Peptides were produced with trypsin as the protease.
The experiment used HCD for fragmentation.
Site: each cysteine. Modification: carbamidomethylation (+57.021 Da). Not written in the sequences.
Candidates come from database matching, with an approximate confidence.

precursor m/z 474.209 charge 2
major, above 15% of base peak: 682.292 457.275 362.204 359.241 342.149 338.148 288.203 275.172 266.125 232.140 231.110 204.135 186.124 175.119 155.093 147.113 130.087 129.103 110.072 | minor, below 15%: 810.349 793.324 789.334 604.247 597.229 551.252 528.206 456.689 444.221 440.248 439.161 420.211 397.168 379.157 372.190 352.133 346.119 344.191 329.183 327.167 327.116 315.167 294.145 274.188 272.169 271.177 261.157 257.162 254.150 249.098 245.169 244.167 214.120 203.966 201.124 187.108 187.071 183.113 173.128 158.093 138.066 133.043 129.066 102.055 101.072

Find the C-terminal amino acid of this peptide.
Lysine, K.

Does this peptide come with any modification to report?
None to report.

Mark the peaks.
147.113 → y1 +K
204.135 → y2 +G
420.211 → y4 +SE
551.252 → y5 +M
682.292 → y6 +M
810.349 → y7 +Q
266.125 → b2 +HQ
397.168 → b3 +M
528.206 → b4 +M
129.103 → y1-H2O
130.087 → y1-NH3
186.124 → y2-H2O
187.108 → y2-NH3
315.167 → y3-H2O
793.324 → y7-NH3
249.098 → b2-NH3
379.157 → b3-H2O
597.229 → b5-H2O
101.072 → imm. Q
102.055 → imm. E
110.072 → imm. H

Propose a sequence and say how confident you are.
HQMMSEGK
Assignment confidence: very strong, 99%
Next best: none

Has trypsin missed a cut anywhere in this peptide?
The peptide contains none.

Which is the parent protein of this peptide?
Titin (TTN, Q8WZ42), residues 13884 to 13891.

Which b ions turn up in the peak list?
b2, b3 and b4.

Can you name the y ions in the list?
y1, y2, y4, y5, y6 and y7.